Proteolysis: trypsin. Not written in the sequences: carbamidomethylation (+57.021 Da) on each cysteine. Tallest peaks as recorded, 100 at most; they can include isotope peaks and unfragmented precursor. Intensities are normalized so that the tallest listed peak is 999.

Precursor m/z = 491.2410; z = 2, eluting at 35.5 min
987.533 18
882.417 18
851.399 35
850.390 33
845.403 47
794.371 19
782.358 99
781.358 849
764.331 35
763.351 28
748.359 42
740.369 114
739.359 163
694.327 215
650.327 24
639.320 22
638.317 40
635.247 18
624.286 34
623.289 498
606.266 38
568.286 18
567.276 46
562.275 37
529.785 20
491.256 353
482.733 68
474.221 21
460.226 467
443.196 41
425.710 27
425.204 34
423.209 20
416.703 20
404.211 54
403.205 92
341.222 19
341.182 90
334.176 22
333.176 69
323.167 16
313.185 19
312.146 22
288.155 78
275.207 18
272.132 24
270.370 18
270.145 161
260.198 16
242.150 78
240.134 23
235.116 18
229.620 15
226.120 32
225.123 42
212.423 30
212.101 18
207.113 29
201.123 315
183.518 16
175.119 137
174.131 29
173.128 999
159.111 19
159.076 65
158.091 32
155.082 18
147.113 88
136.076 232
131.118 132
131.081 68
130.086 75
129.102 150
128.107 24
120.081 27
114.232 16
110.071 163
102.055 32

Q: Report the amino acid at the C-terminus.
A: R = arginine.

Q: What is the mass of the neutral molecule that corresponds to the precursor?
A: Neutral mass = 2 × (m/z − 1.00728) = 980.467 Da.

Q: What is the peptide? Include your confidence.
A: SLSAYGGGNR
How sure: 99%

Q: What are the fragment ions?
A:
175.119,y1
403.205,y4
460.226,y5
623.289,y6
312.146,y6 2+
694.327,y7
781.358,y8
201.123,b2
288.155,b3
158.091,y1-NH3
272.132,y2-NH3
443.196,y5-NH3
606.266,y6-NH3
763.351,y8-H2O
764.331,y8-NH3
270.145,b3-H2O
341.182,b4-H2O
173.128,a2
131.081,internal-SA-CO
159.076,internal-SA
136.076,Y immonium
174.131,a2 isotope
782.358,y8 isotope
Further peaks fit a co-eluting peptide: LQTAYAGEK (2+), giving y1 147.113, b2 242.150, y3 333.176, y4 404.211, y5 567.276, y6 638.317, y7 739.359